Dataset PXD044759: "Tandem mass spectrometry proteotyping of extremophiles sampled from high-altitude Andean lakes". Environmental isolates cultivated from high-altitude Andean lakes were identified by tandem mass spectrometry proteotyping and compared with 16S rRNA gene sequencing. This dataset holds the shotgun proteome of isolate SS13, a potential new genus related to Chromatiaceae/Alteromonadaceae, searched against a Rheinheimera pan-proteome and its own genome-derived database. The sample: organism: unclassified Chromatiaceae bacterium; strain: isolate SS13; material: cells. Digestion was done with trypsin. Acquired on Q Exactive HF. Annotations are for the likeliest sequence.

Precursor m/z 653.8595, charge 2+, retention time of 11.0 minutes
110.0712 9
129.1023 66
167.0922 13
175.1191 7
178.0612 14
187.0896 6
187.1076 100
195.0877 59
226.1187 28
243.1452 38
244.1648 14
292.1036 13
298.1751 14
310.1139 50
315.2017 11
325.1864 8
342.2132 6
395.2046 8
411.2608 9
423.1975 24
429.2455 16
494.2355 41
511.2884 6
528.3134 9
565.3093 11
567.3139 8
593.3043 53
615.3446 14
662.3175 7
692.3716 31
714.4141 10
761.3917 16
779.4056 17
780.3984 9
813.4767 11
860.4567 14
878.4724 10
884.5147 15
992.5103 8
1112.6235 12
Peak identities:
187.1076 → y2+
315.2017 → y3+
429.2455 → y4+
528.3134 → y5+
615.3446 → y6+
714.4141 → y7+
813.4767 → y8+
884.5147 → y9+
1112.6235 → y11+
195.0877 → b2+
310.1139 → b3+
423.1975 → b4+
494.2355 → b5+
593.3043 → b6+
692.3716 → b7+
779.4056 → b8+
878.4724 → b9+
992.5103 → b10+
298.1751 → y3-NH3+
511.2884 → y5-NH3+
292.1036 → b3-H2O+
761.3917 → b8-H2O+
860.4567 → b9-H2O+
167.0922 → a2+
395.2046 → a4+
565.3093 → a6+
243.1452 → NK internal
342.2132 → VNK internal
110.0712 → immonium H
Possible sequences:
1. GHDLAVVSVNKPA, 99%
Chemical formula: C57H95N17O18 | Mass error: +0.3 ppm | Cleavages seen: 10 of 12 | Peptide ends: one end was not made by the enzyme